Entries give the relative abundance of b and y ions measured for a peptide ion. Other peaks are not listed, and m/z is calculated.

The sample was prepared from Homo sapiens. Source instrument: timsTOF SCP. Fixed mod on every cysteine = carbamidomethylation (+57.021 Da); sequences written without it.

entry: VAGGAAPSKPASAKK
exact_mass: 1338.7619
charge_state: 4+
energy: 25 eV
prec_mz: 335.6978
masses: [601.367,492.795,585.336,528.314,356.193,816.494,433.277,346.245,504.314,913.547]
heights: [1.00,0.67,0.65,0.52,0.47,0.41,0.38,0.37,0.33,0.29]
assignment: ["y6","y10 2+","y13 2+","y11 2+","b5","y8","y4","y3","y5","y9"]

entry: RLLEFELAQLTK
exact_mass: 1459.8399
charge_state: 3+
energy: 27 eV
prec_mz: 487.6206
masses: [901.514,512.319,788.430,673.424,560.340]
heights: [1.00,0.91,0.76,0.55,0.10]
assignment: ["b7","b4","b6","y6","y5"]

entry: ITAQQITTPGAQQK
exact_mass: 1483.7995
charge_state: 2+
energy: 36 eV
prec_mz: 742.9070
masses: [628.341,830.437,729.389,943.521,756.425,542.293,1082.584,403.230,414.235,286.176,474.267,1071.579,531.289,655.377,857.473,1270.675,275.171,1199.638]
heights: [1.00,0.72,0.69,0.66,0.61,0.60,0.51,0.48,0.47,0.44,0.42,0.42,0.37,0.35,0.34,0.33,0.30,0.22]
assignment: ["y6","y8","y7","y9","b7","b5","b11","y3","b4","b3","y4","y10","y5","b6","b8","y12","y2","y11"]

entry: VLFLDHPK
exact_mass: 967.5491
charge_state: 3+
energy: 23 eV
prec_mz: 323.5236
masses: [381.224,496.251,244.166,609.336,756.404]
heights: [1.00,0.92,0.62,0.57,0.31]
assignment: ["y3","y4","y2","y5","y6"]

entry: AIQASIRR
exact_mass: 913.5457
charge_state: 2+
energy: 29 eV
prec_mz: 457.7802
masses: [740.441,730.432,384.224,602.373,313.187,584.340,531.336,471.256,331.220]
heights: [1.00,0.94,0.72,0.59,0.55,0.55,0.54,0.50,0.50]
assignment: ["b7","y6","b4","y5","b3","b6","y4","b5","y2"]

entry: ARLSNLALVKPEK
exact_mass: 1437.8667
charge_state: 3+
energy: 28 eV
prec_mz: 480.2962
masses: [542.305,373.208,655.389,713.456,726.426,501.303,600.372,271.656,363.716,392.750,428.262,784.493,300.689,328.198,341.230,357.231,646.888,938.578,839.510,276.155,897.577,582.367]
heights: [1.00,0.67,0.52,0.42,0.39,0.29,0.29,0.18,0.17,0.17,0.16,0.15,0.14,0.14,0.14,0.12,0.11,0.10,0.10,0.10,0.08,0.08]
assignment: ["b5","y3","b6","y6","b7","y4","y5","b5 2+","b7 2+","y7 2+","b4","y7","y5 2+","b6 2+","b3","y6 2+","b12 2+","b9","b8","y2","y8","b11 2+"]

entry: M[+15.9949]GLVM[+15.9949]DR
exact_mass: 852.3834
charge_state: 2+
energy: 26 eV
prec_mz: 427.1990
masses: [536.250,649.334,437.181,706.355,290.146,417.217,318.148]
heights: [1.00,0.68,0.61,0.61,0.42,0.33,0.24]
assignment: ["y4","y5","y3","y6","y2","b4","b3"]

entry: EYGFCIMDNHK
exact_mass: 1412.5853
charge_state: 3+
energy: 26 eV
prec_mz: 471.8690
masses: [459.202,644.282,513.242,532.736,398.215,757.366,901.358,917.397,379.187]
heights: [1.00,0.93,0.80,0.64,0.57,0.46,0.37,0.14,0.06]
assignment: ["y7 2+","y5","y4","y8 2+","y3","y6","b7","y7","y6 2+"]

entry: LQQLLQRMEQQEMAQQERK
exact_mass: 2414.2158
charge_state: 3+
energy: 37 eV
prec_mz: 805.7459
masses: [1023.515,763.393,698.872,638.309,242.150,303.214,759.411,966.973,445.729,570.813,432.257,1087.544,483.293,688.374,910.431,370.208,1151.573,510.251,928.461,1019.494,596.377,560.315,890.451]
heights: [1.00,0.95,0.82,0.81,0.73,0.73,0.72,0.65,0.64,0.63,0.62,0.61,0.59,0.59,0.54,0.53,0.47,0.46,0.44,0.44,0.28,0.25,0.23]
assignment: ["y16 2+","b12 2+","b11 2+","y10 2+","b2","y2","y6","y15 2+","y7 2+","b9 2+","y3","y17 2+","b4","y5","y14 2+","b3","y18 2+","y8 2+","b15 2+","y8","b5","y4","y7"]